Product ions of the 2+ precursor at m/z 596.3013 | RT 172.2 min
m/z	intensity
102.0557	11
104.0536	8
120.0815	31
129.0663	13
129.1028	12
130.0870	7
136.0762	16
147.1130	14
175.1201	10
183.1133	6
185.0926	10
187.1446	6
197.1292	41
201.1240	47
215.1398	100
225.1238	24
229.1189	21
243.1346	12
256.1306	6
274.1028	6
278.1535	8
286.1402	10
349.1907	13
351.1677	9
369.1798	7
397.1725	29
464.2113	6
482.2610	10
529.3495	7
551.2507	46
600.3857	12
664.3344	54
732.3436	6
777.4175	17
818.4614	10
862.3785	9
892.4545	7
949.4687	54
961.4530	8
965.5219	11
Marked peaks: 147.1130 is y1 | 278.1535 is y2 | 349.1907 is y3 | 551.2507 is y5 | 664.3344 is y6 | 777.4175 is y7 | 949.4687 is y9 | 243.1346 is b2 | 129.1028 is y1-H2O | 130.0870 is y1-NH3 | 225.1238 is b2-H2O | 397.1725 is b4-H2O | 102.0557 is a1 | 215.1398 is a2 | 183.1133 is int IS-H2O | 201.1240 is int IS | 229.1189 is int N(deam)I | 274.1028 is int SDA | 286.1402 is int IGN(deam) | 104.0536 is M immonium
Proposed sequence: EIGN(deam)IISDAMK
How sure: 0.99
PTMs: deamidation on N4 | Formula: C50H86N12O19S | Monoisotopic mass: 1190.5853 Da | Precursor error: +2.3 ppm | Matched intensity: 68% | Stretches of unproven order: E1-I2, G3-N4, S7-D8

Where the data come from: Derived from Homo sapiens. The sample: material: cells; extract: HLA class I bound peptides (immunoprecipitation); fraction: SCX fraction 1. Which fragmentation method? HCD.